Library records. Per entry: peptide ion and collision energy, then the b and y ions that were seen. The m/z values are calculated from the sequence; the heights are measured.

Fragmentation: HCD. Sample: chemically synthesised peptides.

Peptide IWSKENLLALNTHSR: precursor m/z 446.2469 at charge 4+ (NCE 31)
175.1190,"416"(y1) 250.6324,"104"(y4++)
262.1510,"309"(y2) 300.1707,"108"(b2)
307.6539,"130"(y5++) 364.1959,"214"(y6++)
379.6952,"89"(b6++) 399.2099,"321"(y3)
399.7145,"192"(y7++) 456.2565,"155"(y8++)
494.9390,"253"(y13+++) 500.2576,"562"(y4)
614.3005,"999"(y5) 634.3413,"178"(y11++)
727.3846,"621"(y6) 741.9048,"102"(y13++)
758.3832,"314"(b6) 798.4217,"806"(y7)
871.4672,"102"(b7) 911.5057,"247"(y8)

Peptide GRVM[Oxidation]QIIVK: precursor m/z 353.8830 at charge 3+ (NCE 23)
147.1128,"867"(y1) 180.1363,"43"(y3++)
214.1299,"199"(b2) 230.6205,"149"(b4++)
236.6783,"25"(y4++) 246.1812,"463"(y2)
294.6497,"245"(b5++) 313.1983,"412"(b3)
351.1918,"58"(b6++) 359.2653,"999"(y3)
460.2337,"440"(b4) 472.3493,"345"(y4)
588.2922,"752"(b5) 600.4079,"133"(y5)
701.3763,"128"(b6)

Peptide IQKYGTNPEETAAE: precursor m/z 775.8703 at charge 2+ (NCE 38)
148.0604,"999"(y1) 219.0975,"980"(y2)
242.1499,"831"(b2) 290.1347,"73"(y3)
370.2449,"106"(b3) 391.1823,"53"(y4)
403.2138,"51"(b7++) 451.7402,"59"(b8++)
516.2615,"124"(b9++) 533.3082,"239"(b4)
580.7828,"42"(b10++) 590.3297,"63"(b5)
631.3066,"27"(b11++) 691.3774,"67"(b6)
746.3203,"78"(y7) 805.4203,"284"(b7)
1031.5156,"63"(b9) 1160.5582,"42"(b10)
1261.6060,"15"(b11) 1309.5907,"32"(y12)